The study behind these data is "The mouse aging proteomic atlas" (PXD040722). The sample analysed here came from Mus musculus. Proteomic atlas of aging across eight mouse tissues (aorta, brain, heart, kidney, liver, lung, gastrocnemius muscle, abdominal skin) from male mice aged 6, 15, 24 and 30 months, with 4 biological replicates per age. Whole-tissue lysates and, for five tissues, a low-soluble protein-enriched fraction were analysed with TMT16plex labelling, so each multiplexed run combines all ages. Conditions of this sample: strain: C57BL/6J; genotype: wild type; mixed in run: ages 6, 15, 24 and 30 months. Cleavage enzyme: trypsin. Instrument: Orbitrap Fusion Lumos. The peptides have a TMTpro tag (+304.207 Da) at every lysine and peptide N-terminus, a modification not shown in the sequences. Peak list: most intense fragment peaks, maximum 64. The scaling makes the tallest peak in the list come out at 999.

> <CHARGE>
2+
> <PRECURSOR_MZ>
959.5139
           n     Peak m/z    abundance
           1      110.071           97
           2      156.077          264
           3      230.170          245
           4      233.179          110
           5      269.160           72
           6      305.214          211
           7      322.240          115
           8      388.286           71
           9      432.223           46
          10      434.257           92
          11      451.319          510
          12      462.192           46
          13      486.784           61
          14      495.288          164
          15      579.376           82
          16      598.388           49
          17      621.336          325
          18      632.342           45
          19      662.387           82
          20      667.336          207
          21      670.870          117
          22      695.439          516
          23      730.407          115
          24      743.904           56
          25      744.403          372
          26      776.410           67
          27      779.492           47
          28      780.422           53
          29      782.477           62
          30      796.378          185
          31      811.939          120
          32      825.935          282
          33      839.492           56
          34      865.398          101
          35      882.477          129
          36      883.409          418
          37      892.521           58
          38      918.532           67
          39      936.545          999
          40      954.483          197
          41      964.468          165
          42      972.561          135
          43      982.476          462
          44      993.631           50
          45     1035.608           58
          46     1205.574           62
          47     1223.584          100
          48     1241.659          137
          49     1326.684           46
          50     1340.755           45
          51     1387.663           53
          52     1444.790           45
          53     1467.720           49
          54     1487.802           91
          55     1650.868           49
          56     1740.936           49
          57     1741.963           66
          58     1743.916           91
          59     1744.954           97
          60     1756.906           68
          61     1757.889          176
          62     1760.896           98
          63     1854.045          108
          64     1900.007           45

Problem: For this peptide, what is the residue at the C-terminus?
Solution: Lysine, K.

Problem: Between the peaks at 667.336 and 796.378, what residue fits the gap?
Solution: The residue matching the gap of 129.042 is glutamate (E), residue mass 129.043.

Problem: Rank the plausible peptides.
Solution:
  W(+3.99)GDESVPGSPFK 0.90

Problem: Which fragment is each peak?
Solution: y1 +K = 451.319, y2 +F = 598.388, y3 +P = 695.439, y4 +S = 782.477, y5 +G = 839.492, y6 +P = 936.545, y7 +V = 1035.608, b1 +W(+3.99) = 495.288, b3 +GD = 667.336, b4 +E = 796.378, b5 +S = 883.409, b6 +V = 982.476, b9 +PGS = 1223.584, y6-H2O = 918.532, b5-H2O = 865.398, b6-H2O = 964.468, b9-H2O = 1205.574, a6 = 954.483, cleaved tag = 305.214

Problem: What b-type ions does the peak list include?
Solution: b1, b3, b4, b5, b6 and b9.

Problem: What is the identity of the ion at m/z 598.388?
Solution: That peak, m/z 598.388, is y2: the last 2 residues (FK), charge 1+.

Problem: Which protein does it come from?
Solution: Filamin-C (Flnc, Q8VHX6), residues 2711 to 2722.